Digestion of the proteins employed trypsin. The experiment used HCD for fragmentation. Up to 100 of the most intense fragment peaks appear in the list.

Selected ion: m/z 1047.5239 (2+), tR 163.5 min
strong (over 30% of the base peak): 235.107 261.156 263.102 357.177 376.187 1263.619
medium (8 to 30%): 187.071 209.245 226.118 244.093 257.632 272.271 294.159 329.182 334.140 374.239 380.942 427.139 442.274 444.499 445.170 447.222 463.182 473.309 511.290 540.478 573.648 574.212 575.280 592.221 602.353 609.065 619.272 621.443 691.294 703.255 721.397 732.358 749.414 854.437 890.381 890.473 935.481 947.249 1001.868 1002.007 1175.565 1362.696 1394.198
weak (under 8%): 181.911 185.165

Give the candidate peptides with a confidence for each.
DFLAGDIVAQEGEFEVLNK
Est. probability: 99%

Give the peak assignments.
* 187.071 = internal EG
* 235.107 = a2
* 244.093 = internal AGD
* 261.156 = y2
* 263.102 = b2
* 334.140 = internal GEF
* 357.177 = internal LAGD
* 374.239 = y3
* 376.187 = b3
* 447.222 = b4
* 463.182 = internal EGEF
* 473.309 = y4
* 602.353 = y5
* 619.272 = b6
* 732.358 = b7
* 749.414 = y6
* 935.481 = y8
* 1175.565 = y10-NH3
* 1263.619 = y11
* 1362.696 = y12

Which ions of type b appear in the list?
b2, b3, b4, b6 and b7.